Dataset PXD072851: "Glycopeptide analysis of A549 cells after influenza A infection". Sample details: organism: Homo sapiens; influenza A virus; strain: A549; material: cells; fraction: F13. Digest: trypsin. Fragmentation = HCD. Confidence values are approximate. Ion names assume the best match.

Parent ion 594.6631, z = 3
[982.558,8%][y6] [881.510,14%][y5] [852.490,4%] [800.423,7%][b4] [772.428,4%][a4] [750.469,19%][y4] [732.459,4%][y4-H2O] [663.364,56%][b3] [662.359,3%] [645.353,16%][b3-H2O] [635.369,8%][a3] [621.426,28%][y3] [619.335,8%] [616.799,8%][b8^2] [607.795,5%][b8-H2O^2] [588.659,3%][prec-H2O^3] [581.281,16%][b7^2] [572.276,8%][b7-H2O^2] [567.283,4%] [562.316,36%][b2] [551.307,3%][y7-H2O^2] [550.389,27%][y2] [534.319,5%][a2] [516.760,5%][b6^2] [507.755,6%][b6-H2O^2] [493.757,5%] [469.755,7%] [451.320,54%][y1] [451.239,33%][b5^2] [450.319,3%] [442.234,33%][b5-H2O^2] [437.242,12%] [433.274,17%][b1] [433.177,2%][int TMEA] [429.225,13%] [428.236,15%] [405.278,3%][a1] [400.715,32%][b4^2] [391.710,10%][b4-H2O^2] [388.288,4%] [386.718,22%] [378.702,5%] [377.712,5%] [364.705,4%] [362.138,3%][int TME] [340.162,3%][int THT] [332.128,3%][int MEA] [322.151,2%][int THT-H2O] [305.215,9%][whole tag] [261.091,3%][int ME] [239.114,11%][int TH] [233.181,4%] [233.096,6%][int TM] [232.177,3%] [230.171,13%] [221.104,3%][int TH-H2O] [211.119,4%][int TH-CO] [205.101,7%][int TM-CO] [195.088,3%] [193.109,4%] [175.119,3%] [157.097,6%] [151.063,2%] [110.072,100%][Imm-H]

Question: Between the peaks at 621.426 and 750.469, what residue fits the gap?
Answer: The difference is 129.043, which corresponds to glutamate (E), residue mass 129.043.

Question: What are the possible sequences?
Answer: (tmtpro)-QETHTMEAVK(tmtpro) [0.99]

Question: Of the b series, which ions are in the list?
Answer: b1, b2, b3, b4, b5, b6, b7 and b8.

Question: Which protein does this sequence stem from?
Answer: Phenylalanine--tRNA ligase, mitochondrial (FARS2, O95363, Homo sapiens), residues 228 to 237.

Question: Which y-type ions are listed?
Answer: y1, y2, y3, y4, y5 and y6.